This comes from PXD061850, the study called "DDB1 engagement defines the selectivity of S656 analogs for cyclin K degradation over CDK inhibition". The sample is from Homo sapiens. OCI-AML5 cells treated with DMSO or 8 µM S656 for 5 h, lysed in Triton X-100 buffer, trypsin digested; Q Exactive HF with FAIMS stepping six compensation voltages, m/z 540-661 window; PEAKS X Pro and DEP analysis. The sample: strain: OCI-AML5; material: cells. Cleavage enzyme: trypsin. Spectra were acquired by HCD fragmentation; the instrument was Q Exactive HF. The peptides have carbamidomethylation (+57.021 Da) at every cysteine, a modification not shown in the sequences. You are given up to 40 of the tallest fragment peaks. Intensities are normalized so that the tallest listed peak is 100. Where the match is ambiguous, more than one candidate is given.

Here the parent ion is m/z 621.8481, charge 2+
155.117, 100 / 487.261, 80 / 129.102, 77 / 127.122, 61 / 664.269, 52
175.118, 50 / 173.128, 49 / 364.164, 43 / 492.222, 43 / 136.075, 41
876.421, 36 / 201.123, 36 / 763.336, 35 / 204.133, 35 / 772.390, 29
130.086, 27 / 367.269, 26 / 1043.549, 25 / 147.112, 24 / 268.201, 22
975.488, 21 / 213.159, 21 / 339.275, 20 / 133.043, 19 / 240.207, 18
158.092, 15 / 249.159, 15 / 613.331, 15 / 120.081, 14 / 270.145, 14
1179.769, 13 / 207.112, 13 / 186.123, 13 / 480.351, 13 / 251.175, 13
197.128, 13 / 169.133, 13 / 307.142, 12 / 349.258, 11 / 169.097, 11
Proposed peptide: (+26.02)-KLVIVGDGACGK
Estimated probability: 0.90
Close rivals: none close
Share of listed intensity explained: 63%
Bond coverage: 9 of 11
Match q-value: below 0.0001
Observed mass: 1241.682 Da
Residues the ladder does not order: G6-D7, G8-A9
Annotated peaks: 155.117: b1, 129.102: y1-18, 127.122: a1, 664.269: y7, 364.164: y3, 492.222: y5, 876.421: y9, 763.336: y8, 204.133: y2, 130.086: y1-17, 367.269: b3, 147.112: y1, 268.201: b2, 975.488: y10, 213.159: internal LV, 339.275: a3, 133.043: Imm-C(cam), 240.207: a2, 613.331: precursor-17^2, 186.123: y2-18, 480.351: b4, 251.175: b2-17, 349.258: b3-18